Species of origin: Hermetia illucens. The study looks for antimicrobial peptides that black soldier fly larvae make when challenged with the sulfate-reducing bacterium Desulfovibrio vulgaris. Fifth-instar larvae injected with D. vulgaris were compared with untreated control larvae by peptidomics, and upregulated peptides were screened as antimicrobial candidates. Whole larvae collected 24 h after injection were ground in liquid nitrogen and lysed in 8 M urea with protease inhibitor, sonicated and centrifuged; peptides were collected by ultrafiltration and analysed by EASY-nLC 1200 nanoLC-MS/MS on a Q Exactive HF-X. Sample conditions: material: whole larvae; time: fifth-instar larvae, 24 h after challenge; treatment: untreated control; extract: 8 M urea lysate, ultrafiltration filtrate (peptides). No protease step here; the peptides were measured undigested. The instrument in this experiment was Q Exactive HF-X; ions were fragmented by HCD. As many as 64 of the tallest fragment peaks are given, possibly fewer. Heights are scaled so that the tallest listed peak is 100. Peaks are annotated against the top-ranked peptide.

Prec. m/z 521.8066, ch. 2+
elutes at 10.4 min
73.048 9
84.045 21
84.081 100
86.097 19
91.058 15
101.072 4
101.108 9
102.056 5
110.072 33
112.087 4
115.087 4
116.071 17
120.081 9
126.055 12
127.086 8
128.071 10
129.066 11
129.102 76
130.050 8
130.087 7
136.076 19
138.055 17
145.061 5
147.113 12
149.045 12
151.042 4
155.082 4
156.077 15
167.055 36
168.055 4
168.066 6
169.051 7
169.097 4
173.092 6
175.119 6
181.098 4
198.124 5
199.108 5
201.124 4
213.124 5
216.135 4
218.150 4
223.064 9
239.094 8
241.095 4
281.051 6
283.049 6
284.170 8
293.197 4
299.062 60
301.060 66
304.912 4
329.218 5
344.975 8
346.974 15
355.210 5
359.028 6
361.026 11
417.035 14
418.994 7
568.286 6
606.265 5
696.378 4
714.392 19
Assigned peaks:
84.081 → immonium K-17
86.097 → immonium L/I
101.108 → a1
110.072 → immonium H
129.102 → y1-18
130.087 → y1-17
136.076 → immonium Y
147.113 → y1
198.124 → b2-18
199.108 → b2-17
216.135 → b2
284.170 → y2
329.218 → b3
355.210 → y3
714.392 → y6
Sequence: KSIPYVAHK
Confidence: secure
Modified residues: none
Formula: C49H79N13O12
Calculated mass: 1041.5971 Da
Error: +1.5 ppm
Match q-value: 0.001
From protein: Uncharacterized protein (HERILL_LOCUS12711, A0A7R8YYK9)
Position in protein: 166-174
Species: Hermetia illucens
Residues the ladder does not order: K1-S2, P4-V6